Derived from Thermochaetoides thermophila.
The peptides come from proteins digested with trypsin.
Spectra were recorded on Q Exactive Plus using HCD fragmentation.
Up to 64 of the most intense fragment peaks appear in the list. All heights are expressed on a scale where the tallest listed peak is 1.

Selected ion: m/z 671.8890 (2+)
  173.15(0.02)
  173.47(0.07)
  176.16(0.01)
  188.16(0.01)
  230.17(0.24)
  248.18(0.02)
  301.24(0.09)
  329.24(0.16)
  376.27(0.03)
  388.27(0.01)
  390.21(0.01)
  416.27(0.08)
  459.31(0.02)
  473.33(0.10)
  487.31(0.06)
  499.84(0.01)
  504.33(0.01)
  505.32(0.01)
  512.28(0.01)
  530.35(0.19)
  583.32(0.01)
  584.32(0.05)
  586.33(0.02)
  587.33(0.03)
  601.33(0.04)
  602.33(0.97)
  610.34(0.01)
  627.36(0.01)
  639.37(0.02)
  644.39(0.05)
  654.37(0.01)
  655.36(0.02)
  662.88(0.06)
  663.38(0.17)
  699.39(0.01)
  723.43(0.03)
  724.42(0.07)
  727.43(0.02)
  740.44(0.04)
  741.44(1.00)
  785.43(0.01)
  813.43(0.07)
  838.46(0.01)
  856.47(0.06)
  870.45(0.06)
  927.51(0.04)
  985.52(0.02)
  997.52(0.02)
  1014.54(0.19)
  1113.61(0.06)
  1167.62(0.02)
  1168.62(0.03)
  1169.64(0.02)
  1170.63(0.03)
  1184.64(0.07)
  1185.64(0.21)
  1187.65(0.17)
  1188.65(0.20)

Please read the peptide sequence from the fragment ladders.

Converting the precursor at m/z 671.8890 (2+) to neutral mass gives 1341.763 Da.

In the y series, reading runs from the C-terminus and begins at water plus a proton (19.018):
y1 376.27: +357.25 = K(+229.16)
y2 473.33: +97.06 = P
y3 530.35: +57.02 = G
y4 644.39: +114.04 = N
y5 741.44: +97.05 = P
y6 856.47: +115.03 = D
y7 927.51: +71.04 = A
y8 1014.54: +87.03 = S
What remains between the final y ion and the whole peptide (MH+)? 328.23 = V with the terminal +229.16

Start at 1.007 (a proton) and follow the b series from the N-terminus:
b1 329.24: +328.23 = V with the terminal +229.16
b2 416.27: +87.03 = S
b3 487.31: +71.04 = A
b4 602.33: +115.02 = D
b5 699.39: +97.06 = P
b6 813.43: +114.04 = N
b7 870.45: +57.02 = G
Gap between the last b ion and the whole peptide (MH+, less water): 454.31 = a gap that fits K(+229.16) + P (order open)

The spectrum is assigned to (tmt)-VSADPNGPK(tmt), calculated mass 1341.766 Da.

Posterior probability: 0.99
Annotation:
230.17 whole tag
301.24 a1
329.24 b1
376.27 y1
388.27 a2
416.27 b2
459.31 a3
473.33 y2
487.31 b3
530.35 y3
584.32 b4-H2O
602.33 b4
627.36 y4-NH3
644.39 y4
662.88 parent-H2O^2
663.38 parent-NH3^2
699.39 b5
724.42 y5-NH3
741.44 y5
785.43 a6
813.43 b6
838.46 y6-H2O
856.47 y6
870.45 b7
927.51 y7
997.52 y8-NH3
1014.54 y8